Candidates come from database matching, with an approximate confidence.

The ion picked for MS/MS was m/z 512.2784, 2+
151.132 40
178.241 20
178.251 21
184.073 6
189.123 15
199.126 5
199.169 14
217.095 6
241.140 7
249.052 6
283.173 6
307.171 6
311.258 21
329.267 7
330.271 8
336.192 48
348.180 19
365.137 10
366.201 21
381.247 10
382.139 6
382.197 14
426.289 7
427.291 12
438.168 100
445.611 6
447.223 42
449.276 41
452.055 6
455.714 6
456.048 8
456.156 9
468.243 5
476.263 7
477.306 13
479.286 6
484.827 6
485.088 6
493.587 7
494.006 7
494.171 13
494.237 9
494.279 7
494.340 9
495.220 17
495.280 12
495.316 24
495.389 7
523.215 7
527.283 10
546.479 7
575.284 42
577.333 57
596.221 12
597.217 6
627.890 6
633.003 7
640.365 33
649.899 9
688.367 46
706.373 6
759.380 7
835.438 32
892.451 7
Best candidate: GIFEQIFGL, 98%
PTMs: none | Elemental formula: C50H74N10O13 | Bond coverage: 6 of 8 | Source protein: Uncharacterized protein C3orf38 (C3orf38, Q5JPI3) | Protein positions: 248-256 | Precursor neutral mass: 1022.542 Da | Residues whose order the peaks leave open: G1-F3
Identified fragments: 189.123: y2, 336.192: y3, 447.223: b4, 449.276: y4, 575.284: b5, 577.333: y5, 688.367: b6, 706.373: y6, 835.438: b7, 892.451: b8

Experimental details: Sample from Homo sapiens. HLA class I immunoaffinity purification with pan-HLA antibody W6/32 from CD34-enriched progenitor cells; peptides separated on 25 cm PepMap nano-LC column, 90 min gradient, Orbitrap Fusion Lumos, data-dependent top-speed CID, m/z 400–650. Conditions of this sample: material: CD34-enriched hematopoietic progenitor cells from mobilized blood; clinical group: benign (no hematological malignancy); extract: HLA class I peptides (W6/32 immunoaffinity); method: nano-LC-MS/MS, Orbitrap Fusion Lumos, CID, positive. Was there a digestion step? No, the peptides were measured without protease treatment. Fragmented by CID.